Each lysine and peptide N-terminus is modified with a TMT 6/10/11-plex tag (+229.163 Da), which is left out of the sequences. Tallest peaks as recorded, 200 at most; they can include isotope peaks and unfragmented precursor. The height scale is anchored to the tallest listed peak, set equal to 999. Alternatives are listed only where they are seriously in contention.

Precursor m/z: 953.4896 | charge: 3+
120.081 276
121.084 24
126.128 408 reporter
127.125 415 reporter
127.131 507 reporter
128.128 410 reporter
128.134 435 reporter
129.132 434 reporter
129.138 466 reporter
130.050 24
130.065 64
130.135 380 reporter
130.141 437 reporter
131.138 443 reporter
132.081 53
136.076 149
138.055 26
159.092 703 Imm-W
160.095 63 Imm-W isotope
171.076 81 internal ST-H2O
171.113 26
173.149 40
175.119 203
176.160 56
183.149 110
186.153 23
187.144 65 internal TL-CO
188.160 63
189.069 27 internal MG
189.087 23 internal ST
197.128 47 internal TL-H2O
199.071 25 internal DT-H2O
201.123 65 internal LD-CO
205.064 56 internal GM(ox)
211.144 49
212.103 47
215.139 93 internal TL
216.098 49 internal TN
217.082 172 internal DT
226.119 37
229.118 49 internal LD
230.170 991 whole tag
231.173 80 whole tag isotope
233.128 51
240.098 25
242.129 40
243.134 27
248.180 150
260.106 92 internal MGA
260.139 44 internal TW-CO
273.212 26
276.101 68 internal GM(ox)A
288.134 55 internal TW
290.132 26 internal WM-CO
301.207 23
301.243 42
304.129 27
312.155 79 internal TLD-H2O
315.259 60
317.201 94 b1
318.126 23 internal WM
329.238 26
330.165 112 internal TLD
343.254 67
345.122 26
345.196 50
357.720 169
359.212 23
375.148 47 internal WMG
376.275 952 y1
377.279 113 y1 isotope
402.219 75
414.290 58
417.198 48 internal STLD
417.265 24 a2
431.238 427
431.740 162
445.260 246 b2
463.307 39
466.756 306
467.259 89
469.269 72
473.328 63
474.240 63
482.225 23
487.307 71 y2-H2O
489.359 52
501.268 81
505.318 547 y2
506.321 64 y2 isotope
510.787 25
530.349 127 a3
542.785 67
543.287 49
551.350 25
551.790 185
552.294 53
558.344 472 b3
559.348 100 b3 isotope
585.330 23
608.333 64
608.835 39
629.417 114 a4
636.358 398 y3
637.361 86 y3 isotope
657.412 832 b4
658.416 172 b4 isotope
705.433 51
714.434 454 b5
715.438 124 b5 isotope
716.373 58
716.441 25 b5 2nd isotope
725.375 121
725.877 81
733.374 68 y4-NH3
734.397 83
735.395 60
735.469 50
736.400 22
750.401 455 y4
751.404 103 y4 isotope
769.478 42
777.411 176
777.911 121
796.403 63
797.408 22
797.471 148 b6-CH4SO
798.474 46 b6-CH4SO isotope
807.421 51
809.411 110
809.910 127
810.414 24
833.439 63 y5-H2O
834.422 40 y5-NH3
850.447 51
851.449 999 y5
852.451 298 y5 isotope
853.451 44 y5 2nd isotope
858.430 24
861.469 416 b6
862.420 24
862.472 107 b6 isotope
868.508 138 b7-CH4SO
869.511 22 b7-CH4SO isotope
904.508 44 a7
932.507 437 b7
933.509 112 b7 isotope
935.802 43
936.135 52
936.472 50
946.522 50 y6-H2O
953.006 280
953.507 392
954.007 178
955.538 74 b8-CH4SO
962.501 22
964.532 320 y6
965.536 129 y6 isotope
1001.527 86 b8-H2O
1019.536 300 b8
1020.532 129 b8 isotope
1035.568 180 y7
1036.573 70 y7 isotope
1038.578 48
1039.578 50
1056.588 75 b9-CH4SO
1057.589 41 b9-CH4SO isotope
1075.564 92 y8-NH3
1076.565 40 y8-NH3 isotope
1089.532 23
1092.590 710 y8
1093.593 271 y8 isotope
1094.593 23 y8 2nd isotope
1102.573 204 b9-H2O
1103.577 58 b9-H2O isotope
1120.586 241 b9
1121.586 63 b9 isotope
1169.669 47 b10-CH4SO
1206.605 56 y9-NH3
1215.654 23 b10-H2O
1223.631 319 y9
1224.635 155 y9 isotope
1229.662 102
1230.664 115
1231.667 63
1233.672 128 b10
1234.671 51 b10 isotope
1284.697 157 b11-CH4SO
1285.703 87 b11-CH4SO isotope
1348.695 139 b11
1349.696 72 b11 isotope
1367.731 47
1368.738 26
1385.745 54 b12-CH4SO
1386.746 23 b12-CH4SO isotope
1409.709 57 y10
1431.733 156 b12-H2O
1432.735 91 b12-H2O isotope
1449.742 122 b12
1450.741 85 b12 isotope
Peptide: SQIVGM(ox)ASTLDTWMGAITNMEK
Confidence in the match: 99%
Modified residues: oxidation on M6; Chemical formula: C117[13C]8H206N28[15N]2O39S3; Theoretical neutral mass: 2857.4430 Da; Mass error: +1.4 ppm; Share of listed intensity explained: 75%; Backbone bonds with an ion: 21 of 21; Precursor neutral mass: 2857.447 Da; Order not fixed by the main ion series: none

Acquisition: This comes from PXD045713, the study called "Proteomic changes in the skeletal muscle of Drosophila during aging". Material from Drosophila melanogaster was analysed. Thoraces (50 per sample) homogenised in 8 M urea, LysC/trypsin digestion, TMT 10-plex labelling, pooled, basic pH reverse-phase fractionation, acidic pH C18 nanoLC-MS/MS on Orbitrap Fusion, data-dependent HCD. Sample conditions: run type: fraction series; strain: w1118; material: thorax (skeletal muscle), male; mixed conditions: age 1 week and 8 weeks; fraction: 13. Digestion was done with trypsin. Fragmentation: HCD; instrument: Orbitrap Fusion.